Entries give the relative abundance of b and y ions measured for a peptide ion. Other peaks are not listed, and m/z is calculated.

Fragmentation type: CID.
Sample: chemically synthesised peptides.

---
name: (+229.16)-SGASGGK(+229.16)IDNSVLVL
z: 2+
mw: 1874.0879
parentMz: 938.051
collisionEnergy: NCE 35
peak_list:
  - [445.261, 2, "b3"]
  - [502.300, 2, "b7^2+"]
  - [532.293, 1, "b4"]
  - [558.843, 2, "b8^2+"]
  - [616.356, 42, "b9^2+"]
  - [644.398, 1, "y6"]
  - [673.377, 6, "b10^2+"]
  - [715.924, 1, "y12^2+"]
  - [716.893, 19, "b11^2+"]
  - [751.443, 2, "y13^2+"]
  - [759.425, 2, "y7"]
  - [766.428, 51, "b12^2+"]
  - [779.954, 2, "y14^2+"]
  - [822.970, 100, "b13^2+"]
  - [872.509, 79, "y8"]
  - [1003.594, 2, "b7"]
  - [1116.678, 2, "b8"]
  - [1231.705, 4, "b9"]
  - [1430.842, 1, "y12"]

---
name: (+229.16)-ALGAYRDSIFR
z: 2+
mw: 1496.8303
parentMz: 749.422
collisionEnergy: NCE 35
peak_list:
  - [301.207, 4, "b1"]
  - [322.187, 3, "y2"]
  - [414.291, 6, "b2"]
  - [471.313, 3, "b3"]
  - [488.774, 7, "b7^2+"]
  - [522.303, 100, "y4"]
  - [532.290, 1, "b8^2+"]
  - [542.350, 6, "b4"]
  - [542.780, 3, "y9^2+"]
  - [588.832, 4, "b9^2+"]
  - [637.330, 15, "y5"]
  - [662.367, 10, "b10^2+"]
  - [705.413, 16, "b5"]
  - [861.514, 10, "b6"]
  - [956.495, 3, "y7"]
  - [976.541, 84, "b7"]
  - [1063.573, 1, "b8"]
  - [1084.553, 3, "y9"]
  - [1176.657, 3, "b9"]
  - [1197.637, 1, "y10"]
  - [1323.726, 24, "b10"]

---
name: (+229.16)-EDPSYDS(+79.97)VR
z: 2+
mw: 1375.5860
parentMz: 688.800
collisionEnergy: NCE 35
peak_list:
  - [274.187, 12, "y2"]
  - [359.213, 5, "b1"]
  - [441.186, 5, "y3"]
  - [474.240, 100, "b2"]
  - [509.698, 1, "y8^2+"]
  - [556.213, 2, "y4"]
  - [571.292, 1, "b3"]
  - [658.325, 10, "b4"]
  - [806.308, 21, "y6"]
  - [821.388, 3, "b5"]
  - [903.361, 43, "y7"]
  - [936.415, 12, "b6"]
  - [1018.388, 1, "y8"]
  - [1103.413, 1, "b7"]

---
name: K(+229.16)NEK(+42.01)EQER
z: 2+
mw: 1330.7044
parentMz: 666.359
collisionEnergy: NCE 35
peak_list:
  - [304.162, 5, "y2"]
  - [366.188, 1, "y5^2+"]
  - [386.232, 2, "b4^2+"]
  - [432.220, 54, "y3"]
  - [450.753, 11, "b5^2+"]
  - [472.308, 36, "b2"]
  - [487.731, 6, "y7^2+"]
  - [514.782, 4, "b6^2+"]
  - [561.263, 13, "y4"]
  - [579.304, 11, "b7^2+"]
  - [601.351, 81, "b3"]
  - [731.368, 76, "y5"]
  - [771.456, 52, "b4"]
  - [860.411, 11, "y6"]
  - [900.499, 100, "b5"]
  - [974.454, 4, "y7"]
  - [1028.557, 28, "b6"]
  - [1157.600, 77, "b7"]

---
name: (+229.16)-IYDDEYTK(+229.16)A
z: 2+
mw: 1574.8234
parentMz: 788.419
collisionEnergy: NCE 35
peak_list:
  - [343.254, 28, "b1"]
  - [447.313, 11, "y2"]
  - [478.250, 3, "y6^2+"]
  - [506.318, 11, "b2"]
  - [535.764, 1, "y7^2+"]
  - [548.361, 17, "y3"]
  - [617.295, 3, "y8^2+"]
  - [621.345, 96, "b3"]
  - [711.424, 33, "y4"]
  - [736.371, 100, "b4"]
  - [743.895, 71, "b8^2+"]
  - [840.466, 76, "y5"]
  - [865.414, 23, "b5"]
  - [955.493, 92, "y6"]
  - [1028.477, 14, "b6"]
  - [1070.520, 19, "y7"]
  - [1129.525, 8, "b7"]
  - [1233.584, 53, "y8"]

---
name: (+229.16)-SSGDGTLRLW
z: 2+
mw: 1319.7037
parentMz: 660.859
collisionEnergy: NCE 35
peak_list:
  - [317.202, 3, "b1"]
  - [318.181, 2, "y2"]
  - [404.234, 3, "b2"]
  - [459.246, 1, "y8^2+"]
  - [461.256, 3, "b3"]
  - [474.282, 3, "y3"]
  - [502.272, 26, "b8^2+"]
  - [502.762, 7, "y9^2+"]
  - [558.814, 17, "b9^2+"]
  - [576.283, 100, "b4"]
  - [587.366, 4, "y4"]
  - [633.304, 6, "b5"]
  - [688.414, 1, "y5"]
  - [734.352, 6, "b6"]
  - [745.436, 99, "y6"]
  - [847.436, 4, "b7"]
  - [860.462, 3, "y7"]
  - [917.484, 2, "y8"]
  - [1004.516, 4, "y9"]

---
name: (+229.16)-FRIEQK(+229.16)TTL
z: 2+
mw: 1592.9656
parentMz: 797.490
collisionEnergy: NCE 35
peak_list:
  - [377.239, 4, "b1"]
  - [533.340, 11, "b2"]
  - [609.374, 2, "y8^2+"]
  - [630.895, 16, "b6^2+"]
  - [646.424, 5, "b3"]
  - [681.419, 17, "b7^2+"]
  - [691.455, 11, "y4"]
  - [731.943, 23, "b8^2+"]
  - [775.466, 100, "b4"]
  - [819.514, 35, "y5"]
  - [903.525, 8, "b5"]
  - [948.556, 9, "y6"]
  - [1061.640, 17, "y7"]
  - [1217.741, 2, "y8"]
  - [1260.783, 1, "b6"]

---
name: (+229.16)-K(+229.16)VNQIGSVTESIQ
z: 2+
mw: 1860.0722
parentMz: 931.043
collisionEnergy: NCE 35
peak_list:
  - [549.855, 5, "b6^2+"]
  - [577.283, 1, "y5"]
  - [587.428, 7, "b1"]
  - [593.371, 13, "b7^2+"]
  - [642.906, 20, "b8^2+"]
  - [686.497, 4, "b2"]
  - [693.429, 18, "b9^2+"]
  - [757.951, 60, "b10^2+"]
  - [800.539, 9, "b3"]
  - [801.467, 100, "b11^2+"]
  - [820.405, 1, "y8"]
  - [858.009, 47, "b12^2+"]
  - [1041.682, 13, "b5"]
  - [1098.703, 4, "b6"]
  - [1185.736, 4, "b7"]
  - [1284.804, 10, "b8"]
  - [1385.852, 3, "b9"]
  - [1514.894, 3, "b10"]
  - [1601.926, 2, "b11"]
  - [1715.010, 1, "b12"]